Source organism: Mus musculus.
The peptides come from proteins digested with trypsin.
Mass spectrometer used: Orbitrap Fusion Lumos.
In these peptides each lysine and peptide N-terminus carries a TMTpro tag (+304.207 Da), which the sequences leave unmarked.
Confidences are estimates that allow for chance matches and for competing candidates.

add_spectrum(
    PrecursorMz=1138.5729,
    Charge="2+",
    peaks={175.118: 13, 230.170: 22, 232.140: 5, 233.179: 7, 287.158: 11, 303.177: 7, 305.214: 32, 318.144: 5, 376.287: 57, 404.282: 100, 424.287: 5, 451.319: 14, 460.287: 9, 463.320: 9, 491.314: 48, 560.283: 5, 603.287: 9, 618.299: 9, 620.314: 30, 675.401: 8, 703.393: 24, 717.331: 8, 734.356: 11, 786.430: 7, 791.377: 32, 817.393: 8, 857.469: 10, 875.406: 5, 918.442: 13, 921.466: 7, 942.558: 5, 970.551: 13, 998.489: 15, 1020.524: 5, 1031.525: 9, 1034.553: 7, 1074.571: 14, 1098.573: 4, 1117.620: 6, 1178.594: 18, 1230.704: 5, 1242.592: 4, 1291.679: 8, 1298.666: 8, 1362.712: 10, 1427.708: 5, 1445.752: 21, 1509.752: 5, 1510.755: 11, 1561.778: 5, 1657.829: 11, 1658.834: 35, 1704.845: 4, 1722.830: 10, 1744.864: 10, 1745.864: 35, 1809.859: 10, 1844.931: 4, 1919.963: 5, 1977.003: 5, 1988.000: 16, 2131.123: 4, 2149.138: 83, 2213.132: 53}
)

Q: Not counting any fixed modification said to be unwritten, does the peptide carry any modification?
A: Yes; oxidation on M5 and oxidation on M11.

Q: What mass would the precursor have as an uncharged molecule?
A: 2275.131 Da = 2 × (m/z − 1.00728).

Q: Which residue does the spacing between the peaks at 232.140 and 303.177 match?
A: The residue mass of alanine (A) is 71.037, which matches the gap of 71.037.

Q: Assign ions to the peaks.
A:
ion	m/z
y1 +R	175.118
y2 +G	232.140
y3 +A	303.177
y6 +PGY	620.314
y7 +N	734.356
y11	1242.592
b1 +V	404.282
b2 +S	491.314
b4 +PD	703.393
b6 +M[Oxidation]A	921.466
b7 +I	1034.553
y6-NH3	603.287
y7-NH3	717.331
y8-CH4SO	817.393
y9-CH4SO	918.442
y10-CH4SO	1031.525
y11-CH4SO	1178.594
y12-CH4SO	1291.679
y13-CH4SO	1362.712
y14-CH4SO	1509.752
b5-CH4SO	786.430
b6-CH4SO	857.469
b7-CH4SO	970.551
b8-CH4SO	1117.620
b9-CH4SO	1230.704
a1	376.287
a2	463.320
a4	675.401
PGY internal	318.144
intact tag	305.214

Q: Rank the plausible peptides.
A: VSPDM[Oxidation]AIFITM[Oxidation]NPGYAGR, probability 0.99

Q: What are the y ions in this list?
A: y1, y2, y3, y6, y7 and y11.

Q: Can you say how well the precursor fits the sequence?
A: +0.5 ppm, based on a calculated m/z of 1138.5724.

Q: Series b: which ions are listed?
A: b1, b2, b4, b6 and b7.